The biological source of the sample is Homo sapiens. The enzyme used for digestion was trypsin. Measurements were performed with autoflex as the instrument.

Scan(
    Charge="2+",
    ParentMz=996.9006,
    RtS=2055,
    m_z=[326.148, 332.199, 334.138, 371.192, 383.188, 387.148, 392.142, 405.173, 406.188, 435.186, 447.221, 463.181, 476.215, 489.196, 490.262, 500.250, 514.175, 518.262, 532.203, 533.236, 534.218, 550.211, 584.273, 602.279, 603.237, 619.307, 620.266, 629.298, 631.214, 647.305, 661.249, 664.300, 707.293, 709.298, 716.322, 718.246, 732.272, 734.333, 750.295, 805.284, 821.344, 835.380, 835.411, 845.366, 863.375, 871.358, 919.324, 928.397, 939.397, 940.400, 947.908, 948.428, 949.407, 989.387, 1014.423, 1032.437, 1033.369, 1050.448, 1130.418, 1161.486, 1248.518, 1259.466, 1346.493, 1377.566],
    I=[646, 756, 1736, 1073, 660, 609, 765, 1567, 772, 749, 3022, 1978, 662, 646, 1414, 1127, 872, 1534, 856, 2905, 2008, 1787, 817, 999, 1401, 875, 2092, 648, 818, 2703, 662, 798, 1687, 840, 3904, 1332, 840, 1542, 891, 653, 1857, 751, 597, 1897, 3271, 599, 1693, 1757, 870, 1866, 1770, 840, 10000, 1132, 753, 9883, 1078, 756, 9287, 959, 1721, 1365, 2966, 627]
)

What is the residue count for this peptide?
18 amino acid residues.

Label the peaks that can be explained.
631.214 = y(5); 718.246 = y(6) +S; 805.284 = y(7) +S; 919.324 = y(8) +N; 1033.369 = y(9) +N; 1130.418 = y(10) +P; 1259.466 = y(11) +E; 1346.493 = y(12) +S; 332.199 = b(3) +IAF; 447.221 = b(4) +D; 518.262 = b(5) +A; 647.305 = b(6) +E; 734.333 = b(7) +S; 863.375 = b(8) +E; 476.215 = y(4)-H3PO4; 533.236 = y(5)-H3PO4; 620.266 = y(6)-H3PO4; 707.293 = y(7)-H3PO4; 821.344 = y(8)-H3PO4; 1032.437 = y(10)-H3PO4; 1161.486 = y(11)-H3PO4; 1248.518 = y(12)-H3PO4; 1377.566 = y(13)-H3PO4; 500.250 = b(5)-H2O; 629.298 = b(6)-H2O; 716.322 = b(7)-H2O; 845.366 = b(8)-H2O; 619.307 = a(6); 835.380 = a(8); 947.908 = prec-H3PO4++; 326.148 = internal-PNN; 334.138 = internal-AFD; 463.181 = internal-FDAE

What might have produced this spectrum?
  IAFDAESEPNNSSGS[Phospho]MEK 0.98

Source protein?
Engulfment and cell motility protein 1 (ELMO1, Q92556), residues 330 to 347.

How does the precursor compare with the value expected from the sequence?
The m/z calculates to 996.8983, so the error is +2.3 ppm.